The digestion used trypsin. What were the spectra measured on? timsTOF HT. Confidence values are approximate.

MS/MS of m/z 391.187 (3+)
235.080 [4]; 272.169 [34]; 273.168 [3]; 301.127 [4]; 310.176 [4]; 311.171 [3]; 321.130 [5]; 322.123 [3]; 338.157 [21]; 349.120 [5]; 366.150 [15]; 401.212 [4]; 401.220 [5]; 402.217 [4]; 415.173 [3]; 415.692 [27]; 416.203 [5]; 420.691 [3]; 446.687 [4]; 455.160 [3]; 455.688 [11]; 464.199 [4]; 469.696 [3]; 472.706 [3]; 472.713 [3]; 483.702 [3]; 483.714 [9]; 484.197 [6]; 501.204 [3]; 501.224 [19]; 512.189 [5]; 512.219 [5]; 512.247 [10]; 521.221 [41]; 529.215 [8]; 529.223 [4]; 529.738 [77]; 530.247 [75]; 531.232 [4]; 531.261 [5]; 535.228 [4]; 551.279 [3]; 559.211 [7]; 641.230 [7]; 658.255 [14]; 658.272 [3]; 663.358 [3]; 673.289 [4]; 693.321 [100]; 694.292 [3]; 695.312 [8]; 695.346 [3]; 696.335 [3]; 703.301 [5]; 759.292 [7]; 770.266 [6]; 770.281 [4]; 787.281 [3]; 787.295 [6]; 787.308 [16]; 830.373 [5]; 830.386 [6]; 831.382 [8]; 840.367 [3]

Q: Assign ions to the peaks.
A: 272.17: y2+ +PR | 401.21: y3+ +E | 530.25: y4+ +E | 693.32: y5+ +Y | 830.37: y6+ +H | 415.69: y6++ | 472.71: y7++ +N | 501.22: y8++ +G | 529.74: y9++ +G | 512.25: y4-H2O+ | 338.16: y5-H2O++ | 464.20: y7-NH3++ | 521.22: y9-NH3++ | 301.13: HY internal | 366.15: GGNH internal | 415.17: NHY internal | 559.21: HYEE internal

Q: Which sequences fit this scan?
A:
1) LGGNHYEEPR	very strong, 99%